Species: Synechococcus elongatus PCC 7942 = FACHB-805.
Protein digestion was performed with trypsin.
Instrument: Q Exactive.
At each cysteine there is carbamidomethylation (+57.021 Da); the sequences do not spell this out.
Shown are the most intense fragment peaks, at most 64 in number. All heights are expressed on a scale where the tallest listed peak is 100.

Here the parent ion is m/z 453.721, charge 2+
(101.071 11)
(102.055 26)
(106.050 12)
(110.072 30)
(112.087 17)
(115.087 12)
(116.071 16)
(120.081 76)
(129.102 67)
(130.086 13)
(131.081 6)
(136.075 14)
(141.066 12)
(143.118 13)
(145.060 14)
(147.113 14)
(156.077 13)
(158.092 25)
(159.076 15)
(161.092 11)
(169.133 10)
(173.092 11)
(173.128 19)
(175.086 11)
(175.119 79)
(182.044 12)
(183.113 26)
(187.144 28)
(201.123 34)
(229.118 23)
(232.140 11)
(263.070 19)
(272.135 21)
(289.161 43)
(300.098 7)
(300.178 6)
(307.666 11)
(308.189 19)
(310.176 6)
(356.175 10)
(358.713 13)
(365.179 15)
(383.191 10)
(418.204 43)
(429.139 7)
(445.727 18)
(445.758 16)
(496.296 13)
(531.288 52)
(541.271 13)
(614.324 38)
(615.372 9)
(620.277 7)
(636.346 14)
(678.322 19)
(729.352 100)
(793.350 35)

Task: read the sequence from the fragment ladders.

Precursor m/z = 453.721, charge = 2+, neutral mass = 905.427 Da.

y series read C-terminus first; origin at water plus a proton (19.018):
y1 175.119: +156.101 = R
y2 289.161: +114.042 = N
y3 418.204: +129.043 = E
y4 531.288: +113.084 = L/I
y5 678.322: +147.034 = M(+15.99)
y6 793.350: +115.028 = D
Taking the last y ion from MH+ leaves 113.08 = L/I

IDM[Oxidation]IENR matches; calculated mass 905.428 Da. The steps do not tell L from I, so the letters chosen there are not shown by the ladders.

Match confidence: almost certain, 99%
Fragment ions: 102.055 imm(E) | 112.087 imm(R-NH3) | 158.092 y1-NH3 | 175.119 y1 | 201.123 a2 | 229.118 b2 | 272.135 y2-NH3 | 289.161 y2 | 418.204 y3 | 531.288 y4 | 614.324 y5-CH4SO | 678.322 y5 | 729.352 y6-CH4SO | 793.350 y6